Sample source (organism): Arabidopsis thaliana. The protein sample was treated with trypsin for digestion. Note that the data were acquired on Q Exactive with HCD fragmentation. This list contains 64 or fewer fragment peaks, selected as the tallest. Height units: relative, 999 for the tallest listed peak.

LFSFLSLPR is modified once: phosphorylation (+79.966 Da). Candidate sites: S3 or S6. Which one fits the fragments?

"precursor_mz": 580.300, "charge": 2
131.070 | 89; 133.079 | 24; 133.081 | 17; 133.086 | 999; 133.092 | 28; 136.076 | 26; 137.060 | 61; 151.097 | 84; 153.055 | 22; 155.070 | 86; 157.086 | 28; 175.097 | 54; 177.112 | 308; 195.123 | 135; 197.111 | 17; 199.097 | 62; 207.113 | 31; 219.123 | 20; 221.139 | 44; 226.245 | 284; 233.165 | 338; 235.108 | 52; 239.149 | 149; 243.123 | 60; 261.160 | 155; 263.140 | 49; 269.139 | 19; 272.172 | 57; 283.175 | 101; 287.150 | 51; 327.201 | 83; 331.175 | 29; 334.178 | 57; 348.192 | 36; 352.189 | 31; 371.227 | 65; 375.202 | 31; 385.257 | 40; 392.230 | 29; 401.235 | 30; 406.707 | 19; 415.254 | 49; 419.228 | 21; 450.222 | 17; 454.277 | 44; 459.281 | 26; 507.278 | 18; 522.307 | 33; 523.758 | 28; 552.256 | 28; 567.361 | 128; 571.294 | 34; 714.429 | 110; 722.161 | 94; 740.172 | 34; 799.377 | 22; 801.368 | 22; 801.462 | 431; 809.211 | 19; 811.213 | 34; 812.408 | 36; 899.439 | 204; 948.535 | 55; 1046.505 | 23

The peptide is LFSFLS[Phospho]LPR; the site is S6. Placement on S6 fits b3 at 348.192, y4 at 552.256 and y6 at 812.408; placement on S3 does not.

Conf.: 99%
Peak annotations:
801.46  y7-H3PO4
233.17  a2
899.44  y7
261.16  b2
567.36  y5-H3PO4
714.43  y6-H3PO4
272.17  y2
948.54  y8-H3PO4
454.28  y4-H3PO4
385.26  y3
348.19  b3
812.41  y6
571.29  p-H2O++
401.24  y7-H3PO4++
523.76  y8++
552.26  y4
1046.51  y8
406.71  y6++
450.22  y7++